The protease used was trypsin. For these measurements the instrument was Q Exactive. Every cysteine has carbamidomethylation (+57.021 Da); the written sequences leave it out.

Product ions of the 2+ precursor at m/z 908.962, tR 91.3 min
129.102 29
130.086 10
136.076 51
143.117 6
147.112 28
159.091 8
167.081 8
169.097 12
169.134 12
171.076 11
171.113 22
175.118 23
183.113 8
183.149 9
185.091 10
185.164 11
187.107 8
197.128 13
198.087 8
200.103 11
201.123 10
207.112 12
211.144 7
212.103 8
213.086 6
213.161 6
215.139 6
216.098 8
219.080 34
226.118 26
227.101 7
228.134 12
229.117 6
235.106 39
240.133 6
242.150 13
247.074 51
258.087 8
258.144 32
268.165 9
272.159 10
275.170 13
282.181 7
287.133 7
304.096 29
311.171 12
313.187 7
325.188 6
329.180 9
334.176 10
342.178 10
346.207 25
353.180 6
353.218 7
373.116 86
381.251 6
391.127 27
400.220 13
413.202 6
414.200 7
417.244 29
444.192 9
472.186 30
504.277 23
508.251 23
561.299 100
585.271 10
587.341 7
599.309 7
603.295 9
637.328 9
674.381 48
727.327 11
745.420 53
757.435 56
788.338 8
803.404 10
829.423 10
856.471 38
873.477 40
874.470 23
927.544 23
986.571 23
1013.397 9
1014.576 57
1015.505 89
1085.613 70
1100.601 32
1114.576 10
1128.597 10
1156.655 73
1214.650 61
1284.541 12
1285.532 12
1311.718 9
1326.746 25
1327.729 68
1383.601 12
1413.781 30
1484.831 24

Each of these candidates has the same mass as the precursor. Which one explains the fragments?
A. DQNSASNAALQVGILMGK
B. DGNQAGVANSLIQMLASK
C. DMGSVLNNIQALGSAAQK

Answer: C

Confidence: firm
Peak assignments: y1-H2O at 129.102, y1-NH3 at 130.086, internal LG-CO at 143.117, y1 at 147.112, internal SV-H2O at 169.097, internal LG at 171.113, internal VL-CO at 185.164, internal SV at 187.107, internal GSA-H2O at 198.087, internal QA at 200.103, internal VL at 213.161, internal GSA at 216.098, a2 at 219.080, internal LN at 228.134, internal IQ at 242.150, b2 at 247.074, y2-NH3 at 258.144, y2 at 275.170, internal GSAA at 287.133, b3 at 304.096, internal IQA at 313.187, y3-NH3 at 329.180, internal LNN at 342.178, y3 at 346.207, b4-H2O at 373.116, b4 at 391.127, y4-NH3 at 400.220, y4 at 417.244, b5-H2O at 472.186, y5 at 504.277, y6 at 561.299, b6-H2O at 585.271, y12-NH3²⁺ at 599.309, y7 at 674.381, y8 at 745.420, y9 at 873.477, y10 at 986.571, y11 at 1100.601, y12 at 1214.650, y13 at 1327.729
Probably mixed in: YAVASGLAASAVPALVMAR, charge 2, m/z 909.50; its peaks: y1 at 175.118, b2 at 235.106, b3 at 334.176, y7 at 757.435, y9 at 927.544, y10 at 1014.576, y11 at 1085.613, y12 at 1156.655, y14 at 1326.746, y15 at 1413.781, y16 at 1484.831